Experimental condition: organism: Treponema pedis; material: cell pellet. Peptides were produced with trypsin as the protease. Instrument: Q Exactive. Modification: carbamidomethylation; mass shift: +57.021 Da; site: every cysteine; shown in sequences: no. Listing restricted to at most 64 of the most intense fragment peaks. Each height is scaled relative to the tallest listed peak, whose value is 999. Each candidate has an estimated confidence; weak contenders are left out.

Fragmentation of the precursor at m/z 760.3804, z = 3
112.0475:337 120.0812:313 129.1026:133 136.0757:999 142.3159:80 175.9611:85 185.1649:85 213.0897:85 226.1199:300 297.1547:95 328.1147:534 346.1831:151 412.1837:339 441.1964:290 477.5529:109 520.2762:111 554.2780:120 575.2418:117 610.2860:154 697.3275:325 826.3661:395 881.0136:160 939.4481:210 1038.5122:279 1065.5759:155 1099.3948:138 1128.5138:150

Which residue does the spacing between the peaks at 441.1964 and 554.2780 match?
The gap comes to 113.0816. The residue that fits is leucine or isoleucine (L/I), residue mass 113.0841.

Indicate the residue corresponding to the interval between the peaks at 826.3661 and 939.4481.
With a residue mass of 113.0841, leucine or isoleucine (L/I) matches the gap of 113.0820.

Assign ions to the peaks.
y3 = 346.18 | y5 = 610.29 | y6 = 697.33 | y7 = 826.37 | y8 = 939.45 | y9 = 1038.51 | b2 = 213.09 | b3 = 328.11 | b4 = 441.20 | b5 = 554.28 | b10 = 1128.51 | internal-PQ = 226.12 | internal-PQA = 297.15 | internal-PQAD = 412.18 | internal-PQADY = 575.24 | imm(Y) = 136.08

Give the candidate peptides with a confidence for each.
DPDIIPQADYIVLESTYGNR, high, 99%

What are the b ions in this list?
b2, b3, b4, b5 and b10.